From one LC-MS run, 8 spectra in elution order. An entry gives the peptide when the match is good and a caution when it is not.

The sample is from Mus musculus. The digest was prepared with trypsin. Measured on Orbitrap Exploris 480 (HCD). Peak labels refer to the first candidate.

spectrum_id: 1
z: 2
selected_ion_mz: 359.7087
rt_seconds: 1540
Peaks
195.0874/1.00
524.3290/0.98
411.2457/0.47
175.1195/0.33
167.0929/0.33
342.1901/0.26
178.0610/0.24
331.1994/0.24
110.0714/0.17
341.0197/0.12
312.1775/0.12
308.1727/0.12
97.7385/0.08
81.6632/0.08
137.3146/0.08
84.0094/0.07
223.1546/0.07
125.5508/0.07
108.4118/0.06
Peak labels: none made
Likeliest peptide: none found

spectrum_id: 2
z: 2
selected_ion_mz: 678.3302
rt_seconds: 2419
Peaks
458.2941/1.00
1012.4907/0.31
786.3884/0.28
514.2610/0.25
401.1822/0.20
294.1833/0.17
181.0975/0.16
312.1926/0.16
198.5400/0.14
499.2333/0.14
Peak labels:
- 1012.49: y(9)
- 786.39: y(7)
- 294.18: internal TLP-H2O
- 312.19: internal TLP
Likeliest peptide: ETLPEPNSQGQR
Posterior probability: 60%

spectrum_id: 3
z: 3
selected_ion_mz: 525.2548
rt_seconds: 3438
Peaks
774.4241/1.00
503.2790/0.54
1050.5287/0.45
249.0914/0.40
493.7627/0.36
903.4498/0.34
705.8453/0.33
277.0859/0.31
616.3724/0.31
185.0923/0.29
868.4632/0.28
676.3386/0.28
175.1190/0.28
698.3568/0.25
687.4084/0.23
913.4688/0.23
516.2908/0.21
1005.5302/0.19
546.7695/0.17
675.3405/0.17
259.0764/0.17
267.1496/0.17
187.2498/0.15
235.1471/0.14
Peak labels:
- 705.85: y(13)++
- 868.46: y(8)
- 175.12: y(1)
- 698.36: y(6)
- 1005.53: y(9)
Likeliest peptide: YGFNSHGLSAVEHR
Posterior probability: 90%
Protein's organism: Mus musculus

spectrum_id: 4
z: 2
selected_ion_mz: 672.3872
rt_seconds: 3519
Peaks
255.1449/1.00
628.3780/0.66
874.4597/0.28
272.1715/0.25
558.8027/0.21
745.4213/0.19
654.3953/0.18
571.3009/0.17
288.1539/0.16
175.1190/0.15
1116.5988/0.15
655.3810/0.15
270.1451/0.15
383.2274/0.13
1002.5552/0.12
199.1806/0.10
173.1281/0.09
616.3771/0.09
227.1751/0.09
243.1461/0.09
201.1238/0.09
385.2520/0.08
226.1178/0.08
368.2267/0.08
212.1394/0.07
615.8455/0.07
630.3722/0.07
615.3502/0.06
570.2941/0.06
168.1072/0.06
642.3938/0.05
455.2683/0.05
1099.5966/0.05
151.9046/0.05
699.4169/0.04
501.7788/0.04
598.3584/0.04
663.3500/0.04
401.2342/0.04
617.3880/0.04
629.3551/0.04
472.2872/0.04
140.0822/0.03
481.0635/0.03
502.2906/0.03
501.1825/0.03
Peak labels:
- 874.46: y(7)
- 558.80: y(9)++
- 745.42: y(6)
- 175.12: y(1)
- 1116.60: y(9)
- 1002.56: y(8)
- 199.18: a(2)
- 616.38: y(5)
- 227.18: b(2)
- 615.35: y(10)++
- 501.78: y(8)++
- 598.36: b(5)
Likeliest peptide: ILNKEESLLQR as its M+1 isotope
Posterior probability: 90%

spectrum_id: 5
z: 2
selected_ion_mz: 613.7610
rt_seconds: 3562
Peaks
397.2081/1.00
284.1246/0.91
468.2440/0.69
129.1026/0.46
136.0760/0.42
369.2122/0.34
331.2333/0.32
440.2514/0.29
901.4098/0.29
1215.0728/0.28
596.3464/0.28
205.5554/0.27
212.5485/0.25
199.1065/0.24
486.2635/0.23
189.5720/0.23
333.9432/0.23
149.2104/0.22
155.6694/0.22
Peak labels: none made
Likeliest peptide: no peptide assigned

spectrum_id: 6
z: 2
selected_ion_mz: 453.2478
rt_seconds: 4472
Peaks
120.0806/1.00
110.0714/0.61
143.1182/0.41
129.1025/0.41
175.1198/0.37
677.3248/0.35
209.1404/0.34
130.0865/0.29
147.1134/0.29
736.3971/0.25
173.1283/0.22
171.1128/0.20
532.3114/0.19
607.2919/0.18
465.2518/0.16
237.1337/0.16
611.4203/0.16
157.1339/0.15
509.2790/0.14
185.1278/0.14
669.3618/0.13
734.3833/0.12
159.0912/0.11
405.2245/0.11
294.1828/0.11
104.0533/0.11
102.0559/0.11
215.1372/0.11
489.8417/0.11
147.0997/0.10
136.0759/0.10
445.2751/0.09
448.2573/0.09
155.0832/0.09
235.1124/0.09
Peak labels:
- 120.08: immonium F
- 110.07: immonium H
- 129.10: y(1)-H2O
- 209.14: a(2)
- 130.09: y(1)-NH3
- 147.11: y(1)
- 465.25: b(4)
- 237.13: b(2)
- 669.36: y(5)
- 294.18: y(2)
Likeliest peptide: HVIDFFK
Posterior probability: 55%

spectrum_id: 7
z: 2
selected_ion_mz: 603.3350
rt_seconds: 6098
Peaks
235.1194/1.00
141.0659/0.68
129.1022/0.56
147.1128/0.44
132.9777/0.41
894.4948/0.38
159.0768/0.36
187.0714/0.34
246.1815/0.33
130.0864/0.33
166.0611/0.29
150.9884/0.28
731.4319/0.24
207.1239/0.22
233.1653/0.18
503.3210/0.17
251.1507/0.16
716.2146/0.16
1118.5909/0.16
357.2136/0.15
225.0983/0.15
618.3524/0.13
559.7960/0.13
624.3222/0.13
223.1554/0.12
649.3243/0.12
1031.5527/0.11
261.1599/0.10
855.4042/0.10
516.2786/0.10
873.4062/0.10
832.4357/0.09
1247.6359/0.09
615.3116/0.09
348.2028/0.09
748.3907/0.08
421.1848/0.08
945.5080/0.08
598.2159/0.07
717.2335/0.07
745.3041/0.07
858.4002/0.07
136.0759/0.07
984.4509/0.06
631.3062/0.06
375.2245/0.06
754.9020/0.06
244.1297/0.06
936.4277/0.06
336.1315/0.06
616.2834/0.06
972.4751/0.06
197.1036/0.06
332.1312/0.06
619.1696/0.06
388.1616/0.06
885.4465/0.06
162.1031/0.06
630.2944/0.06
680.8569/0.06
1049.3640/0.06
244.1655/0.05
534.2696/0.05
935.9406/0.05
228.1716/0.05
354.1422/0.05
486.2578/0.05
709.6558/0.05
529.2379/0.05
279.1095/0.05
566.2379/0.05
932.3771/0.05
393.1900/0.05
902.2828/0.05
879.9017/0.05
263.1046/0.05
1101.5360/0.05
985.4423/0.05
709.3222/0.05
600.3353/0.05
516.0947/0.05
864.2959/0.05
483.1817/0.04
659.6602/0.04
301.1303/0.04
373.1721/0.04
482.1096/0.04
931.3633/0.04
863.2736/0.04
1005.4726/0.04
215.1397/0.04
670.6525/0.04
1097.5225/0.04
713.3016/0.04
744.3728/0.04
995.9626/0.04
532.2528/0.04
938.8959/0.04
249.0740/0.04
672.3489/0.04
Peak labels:
- 129.10: y(1)-H2O
- 147.11: y(1)
- 130.09: y(1)-NH3
- 233.17: a(2)
- 261.16: b(2)
- 945.51: y(8)
- 244.17: y(2)
- 600.34: y(5)
Likeliest peptide: LFLTMEINPK
Posterior probability: 55%

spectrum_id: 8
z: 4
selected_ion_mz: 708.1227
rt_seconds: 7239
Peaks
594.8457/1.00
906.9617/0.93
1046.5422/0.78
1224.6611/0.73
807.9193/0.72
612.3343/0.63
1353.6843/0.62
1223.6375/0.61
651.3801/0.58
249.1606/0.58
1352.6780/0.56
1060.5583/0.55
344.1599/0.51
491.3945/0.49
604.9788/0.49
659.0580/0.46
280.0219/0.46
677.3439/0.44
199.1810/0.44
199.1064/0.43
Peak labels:
- 906.96: y(15)++
- 807.92: y(13)++
- 612.33: y(10)++
- 1353.68: y(11) isotope
- 1223.64: y(10)
- 1352.68: y(11)
- 1060.56: y(9)
- 344.16: internal QTN
- 604.98: y(15)+++
Likeliest peptide: GTLYIVEQIPTYVEYSDQTNVLRK
Posterior probability: 60%